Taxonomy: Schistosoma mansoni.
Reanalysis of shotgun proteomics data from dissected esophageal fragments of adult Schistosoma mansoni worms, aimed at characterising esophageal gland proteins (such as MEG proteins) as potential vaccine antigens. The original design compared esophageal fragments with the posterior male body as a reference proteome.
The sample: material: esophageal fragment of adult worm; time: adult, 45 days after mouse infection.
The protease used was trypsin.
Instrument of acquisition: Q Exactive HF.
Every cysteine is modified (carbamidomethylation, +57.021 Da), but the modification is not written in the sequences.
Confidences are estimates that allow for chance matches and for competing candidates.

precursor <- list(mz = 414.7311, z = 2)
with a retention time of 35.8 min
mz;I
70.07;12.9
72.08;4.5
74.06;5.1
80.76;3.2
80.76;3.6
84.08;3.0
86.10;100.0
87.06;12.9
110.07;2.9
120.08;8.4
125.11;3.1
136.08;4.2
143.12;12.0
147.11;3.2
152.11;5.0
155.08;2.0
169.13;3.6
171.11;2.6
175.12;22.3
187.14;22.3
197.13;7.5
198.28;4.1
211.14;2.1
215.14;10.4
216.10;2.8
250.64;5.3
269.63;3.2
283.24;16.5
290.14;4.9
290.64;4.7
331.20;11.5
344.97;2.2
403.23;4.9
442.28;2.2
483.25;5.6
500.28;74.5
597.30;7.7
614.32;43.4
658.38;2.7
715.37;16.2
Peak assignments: 175.12 [y1] | 290.14 [y2] | 403.23 [y3] | 500.28 [y4] | 250.64 [y4 2+] | 614.32 [y5] | 715.37 [y6] | 215.14 [b2] | 483.25 [y4-NH3] | 597.30 [y5-NH3] | 197.13 [b2-H2O] | 187.14 [a2] | 211.14 [int. PL] | 216.10 [int. TN] | 70.07 [imm P] | 74.06 [imm T] | 86.10 [imm L/I] | 87.06 [imm N]
Peptide matches:
* LTNPLDR (99%)
Modified residues: none
Formula: C35H61N11O12
Calculated mass: 827.4501 Da
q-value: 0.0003
Source protein: Putative vesicle-associated membrane protein (Vamp) (G4VKP4)
Order not shown by the fragments: none